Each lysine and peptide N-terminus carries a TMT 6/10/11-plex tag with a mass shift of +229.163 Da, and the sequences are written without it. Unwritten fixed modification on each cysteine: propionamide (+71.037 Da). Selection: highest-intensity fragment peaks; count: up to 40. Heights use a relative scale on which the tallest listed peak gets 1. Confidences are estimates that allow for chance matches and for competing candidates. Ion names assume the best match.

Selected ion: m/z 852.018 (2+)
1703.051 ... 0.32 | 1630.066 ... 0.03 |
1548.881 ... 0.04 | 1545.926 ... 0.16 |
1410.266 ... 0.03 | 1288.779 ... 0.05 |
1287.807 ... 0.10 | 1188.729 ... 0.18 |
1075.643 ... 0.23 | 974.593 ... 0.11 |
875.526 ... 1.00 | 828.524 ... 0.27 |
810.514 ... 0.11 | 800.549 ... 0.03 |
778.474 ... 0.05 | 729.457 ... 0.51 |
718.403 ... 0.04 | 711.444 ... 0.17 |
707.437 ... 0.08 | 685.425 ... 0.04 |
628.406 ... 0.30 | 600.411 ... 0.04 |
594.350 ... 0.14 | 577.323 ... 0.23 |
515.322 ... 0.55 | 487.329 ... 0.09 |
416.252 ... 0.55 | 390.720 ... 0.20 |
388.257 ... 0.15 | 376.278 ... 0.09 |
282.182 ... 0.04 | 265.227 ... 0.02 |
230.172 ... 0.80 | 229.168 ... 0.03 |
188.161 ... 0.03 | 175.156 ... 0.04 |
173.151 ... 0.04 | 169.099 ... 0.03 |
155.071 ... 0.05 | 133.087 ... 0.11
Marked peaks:
169.099	int PA
230.172	cleaved tag
282.182	int PAI
376.278	y1+
388.257	a1+
416.252	b1+
487.329	a2+
515.322	b2+
577.323	y2-NH3+
594.350	y2+
600.411	a3+
628.406	b3+
707.437	y3+
711.444	b4-H2O+
729.457	b4+
778.474	y4+
810.514	b5-H2O+
828.524	b5+
875.526	y5+
974.593	y6+
1075.643	y7+
1188.729	y8+
1287.807	y9+
1703.051	precursor+
Leading candidate: WVITVPAIW[Dioxidation]K
Confidence in the match: 90%
Mods: dioxidation on W9
Monoisotopic mass: 1702.0224 Da
Matched intensity: 87%
Bond coverage: 9 of 9
Residues the ladder does not order: none

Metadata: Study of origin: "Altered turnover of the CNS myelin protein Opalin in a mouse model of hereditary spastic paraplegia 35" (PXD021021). Species of origin: Mus musculus. Experimental condition: material: brain myelin; mixed conditions: wild type and FA2H knockout at 6, 13 and 17 months. Peptides were produced with trypsin as the protease. The data come from LTQ Orbitrap Velos. Processing: isotope clusters collapsed and converted to charge 1; other peaks left as measured.